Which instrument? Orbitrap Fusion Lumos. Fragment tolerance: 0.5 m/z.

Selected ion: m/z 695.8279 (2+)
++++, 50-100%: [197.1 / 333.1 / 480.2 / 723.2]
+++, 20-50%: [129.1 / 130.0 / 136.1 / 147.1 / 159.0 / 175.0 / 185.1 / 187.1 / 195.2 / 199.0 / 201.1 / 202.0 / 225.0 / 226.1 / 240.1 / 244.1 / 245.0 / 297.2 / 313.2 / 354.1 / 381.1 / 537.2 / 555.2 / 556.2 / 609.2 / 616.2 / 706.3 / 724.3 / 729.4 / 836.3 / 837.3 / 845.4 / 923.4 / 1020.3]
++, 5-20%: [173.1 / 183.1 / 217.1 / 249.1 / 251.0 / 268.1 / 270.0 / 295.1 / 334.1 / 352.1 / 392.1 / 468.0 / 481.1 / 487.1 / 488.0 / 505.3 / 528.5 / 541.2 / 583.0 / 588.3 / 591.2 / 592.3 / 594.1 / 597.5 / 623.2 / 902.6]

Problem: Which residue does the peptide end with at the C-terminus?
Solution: Lysine, K.

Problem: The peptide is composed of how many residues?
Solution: Residues: 12.

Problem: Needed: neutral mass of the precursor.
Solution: A neutral mass of 1389.641 Da follows from (m/z − 1.00728) × 2.

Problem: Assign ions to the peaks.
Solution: y1 at 147.1, y3 at 333.1, y4 at 480.2, y5 at 609.2, y6 at 723.2, y7 at 836.3, y8 at 923.4, b2 at 225.0, b3 at 354.1, b4 at 468.0, b5 at 555.2, y1-H2O at 129.1, y5-H2O at 591.2, b5-H2O at 537.2, a2 at 197.1, y4 isotope at 481.1, y6 isotope at 724.3

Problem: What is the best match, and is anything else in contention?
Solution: [Ammonia-loss]-QLENSLNEFGEK (secure, 99%)